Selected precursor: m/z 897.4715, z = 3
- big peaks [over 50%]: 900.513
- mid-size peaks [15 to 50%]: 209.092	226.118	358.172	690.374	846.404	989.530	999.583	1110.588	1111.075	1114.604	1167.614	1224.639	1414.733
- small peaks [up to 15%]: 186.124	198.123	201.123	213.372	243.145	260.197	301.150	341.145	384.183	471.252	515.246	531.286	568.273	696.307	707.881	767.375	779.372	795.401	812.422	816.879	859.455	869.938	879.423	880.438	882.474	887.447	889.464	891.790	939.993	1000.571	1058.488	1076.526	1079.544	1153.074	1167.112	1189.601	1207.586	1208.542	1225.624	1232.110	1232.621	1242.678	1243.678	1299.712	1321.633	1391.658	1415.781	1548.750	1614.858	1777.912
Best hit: NKDINQVTYSIDGKDVPLTNNTIK
How sure: 99%
Error: +0.1 ppm
Bond coverage: 16 of 23
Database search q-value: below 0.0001
Precursor neutral mass: 2689.393 Da
Order not shown by the fragments: N5-Q6, S10-I11, P17-L18, T19-T22, I23-K24
Annotated peaks: 186.124 (internal GK), 201.123 (internal VT), 226.118 (b2-NH3), 243.145 (b2), 260.197 (y2), 301.150 (internal DGK), 341.145 (b3-NH3), 358.172 (b3), 471.252 (b4), 568.273 (b5-NH3), 690.374 (y6), 707.881 (y13²⁺), 795.401 (b7-NH3), 812.422 (b7), 846.404 (b15²⁺), 859.455 (y23³⁺), 887.447 (b16-NH3²⁺), 889.464 (y16²⁺), 891.790 (p-NH3³⁺), 900.513 (y8), 939.993 (y17²⁺), 989.530 (y18²⁺), 999.583 (y9), 1076.526 (b9), 1110.588 (y20²⁺), 1114.604 (y10), 1167.112 (y21²⁺), 1167.614 (y21²⁺ 13C), 1207.586 (b22-NH3²⁺), 1224.639 (y22²⁺), 1242.678 (y11), 1243.678 (y11 13C), 1299.712 (y12), 1391.658 (b12), 1414.733 (y13), 1614.858 (y15), 1777.912 (y16)

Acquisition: The sample under study is from Maribacter sp. MAR_2009_72. Recorded for this sample: strain: MAR_2009_72 (DSM 29384); material: cells; medium: HaHa_100V with 0.3 g/L casamino acids; treatment: galactose; dose: 2 g/L; time: harvest at OD600 0.25. For digestion, trypsin was used. MS/MS on Q Exactive HF, fragmentation by HCD.